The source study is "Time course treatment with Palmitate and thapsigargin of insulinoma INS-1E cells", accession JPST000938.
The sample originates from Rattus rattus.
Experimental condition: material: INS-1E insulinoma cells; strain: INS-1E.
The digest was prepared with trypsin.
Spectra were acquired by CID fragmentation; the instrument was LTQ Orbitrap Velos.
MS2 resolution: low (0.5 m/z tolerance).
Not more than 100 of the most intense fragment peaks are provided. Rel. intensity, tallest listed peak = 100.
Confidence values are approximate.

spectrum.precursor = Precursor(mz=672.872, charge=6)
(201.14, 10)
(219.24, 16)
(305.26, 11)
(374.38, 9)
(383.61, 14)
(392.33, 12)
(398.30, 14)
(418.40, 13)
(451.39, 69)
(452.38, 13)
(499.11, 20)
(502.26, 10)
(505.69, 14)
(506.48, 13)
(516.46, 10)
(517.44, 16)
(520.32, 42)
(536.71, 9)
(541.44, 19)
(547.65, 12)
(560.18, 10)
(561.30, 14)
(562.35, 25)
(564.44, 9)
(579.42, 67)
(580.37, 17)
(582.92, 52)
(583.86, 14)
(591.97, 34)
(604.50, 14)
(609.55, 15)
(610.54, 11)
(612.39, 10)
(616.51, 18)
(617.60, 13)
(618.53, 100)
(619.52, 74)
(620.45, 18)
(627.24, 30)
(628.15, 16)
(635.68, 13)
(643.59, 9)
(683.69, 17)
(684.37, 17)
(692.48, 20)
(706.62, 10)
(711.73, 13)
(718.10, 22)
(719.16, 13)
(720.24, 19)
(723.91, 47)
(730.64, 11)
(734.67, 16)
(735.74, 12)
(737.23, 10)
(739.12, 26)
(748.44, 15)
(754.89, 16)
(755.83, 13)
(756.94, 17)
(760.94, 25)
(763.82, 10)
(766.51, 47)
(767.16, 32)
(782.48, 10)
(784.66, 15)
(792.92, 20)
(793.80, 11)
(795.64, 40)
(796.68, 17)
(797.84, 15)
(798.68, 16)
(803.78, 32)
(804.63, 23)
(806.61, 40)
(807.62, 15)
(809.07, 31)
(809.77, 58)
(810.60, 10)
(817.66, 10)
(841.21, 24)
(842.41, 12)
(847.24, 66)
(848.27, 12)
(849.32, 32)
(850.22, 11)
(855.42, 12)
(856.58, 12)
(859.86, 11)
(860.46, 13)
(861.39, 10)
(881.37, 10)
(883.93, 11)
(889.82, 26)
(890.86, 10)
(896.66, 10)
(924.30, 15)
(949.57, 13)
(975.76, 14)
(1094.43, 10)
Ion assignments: y1 +K[+304.2054] (451.39); y2 +Q (579.42); y3 +L (692.48); y4 +N (806.61); y9^2 (849.32); y17^3 (847.24); b1 +[+304.2054]-S (392.33); b2 +Q (520.32); b4 +VM[+15.9949] (766.51); b4-H2O (748.44); y1 13C (452.38); y2 13C (580.37); y4 13C (807.62)
Sequences that fit:
1. [+304.2054]-SQVM[+15.9949]DEATALQLQEGLTSIEEVTK[+304.2054]NLQK[+304.2054], probability 99%
Calculated monoisotopic mass: 4031.1865 Da; Share of listed intensity explained: 22%; Backbone bonds with an ion: 9 of 27; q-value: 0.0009; Protein match: Plectin (Plec, P30427); Neutral mass: 4031.188 Da